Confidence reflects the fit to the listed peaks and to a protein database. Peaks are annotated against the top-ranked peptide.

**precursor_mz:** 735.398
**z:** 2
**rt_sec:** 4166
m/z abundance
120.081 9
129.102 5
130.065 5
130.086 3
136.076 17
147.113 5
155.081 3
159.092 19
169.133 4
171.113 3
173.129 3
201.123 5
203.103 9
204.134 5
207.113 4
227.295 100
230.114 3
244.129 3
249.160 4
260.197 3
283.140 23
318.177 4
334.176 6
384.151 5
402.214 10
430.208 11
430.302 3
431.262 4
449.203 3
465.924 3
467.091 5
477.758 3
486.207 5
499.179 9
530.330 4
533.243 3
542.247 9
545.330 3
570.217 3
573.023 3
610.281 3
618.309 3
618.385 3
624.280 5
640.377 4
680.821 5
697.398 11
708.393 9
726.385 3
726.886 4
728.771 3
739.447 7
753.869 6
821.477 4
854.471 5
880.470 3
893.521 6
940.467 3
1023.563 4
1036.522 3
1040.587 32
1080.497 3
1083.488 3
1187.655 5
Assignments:
147.113  y1 +K
204.134  y2 +G
318.177  y3 +N
431.262  y4 +L
530.330  y5 +V
1040.587  y9
1187.655  y10 +F
155.081  b2 +PG
283.140  b3 +Q
430.208  b4 +F
940.467  b8
129.102  y1-H2O
130.086  y1-NH3
1023.563  y9-NH3
402.214  a4
726.886  prec-NH3^2
120.081  Imm-F
159.092  Imm-W
Match: PGQFPWQVVLNGK (confidence 99%)
PTMs: none | Elemental formula: C70H104N18O17 | Explained intensity: 33% | Bond coverage: 8 of 12 | From protein: Coagulation factor IX (F9, P00740) | Residues the ladder does not order: P1-G2, P5-V8

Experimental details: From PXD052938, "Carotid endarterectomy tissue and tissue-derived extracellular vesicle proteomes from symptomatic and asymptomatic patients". The sample under study is from Homo sapiens. Digested with trypsin. Spectra were acquired by HCD fragmentation; the instrument was Orbitrap Exploris 480.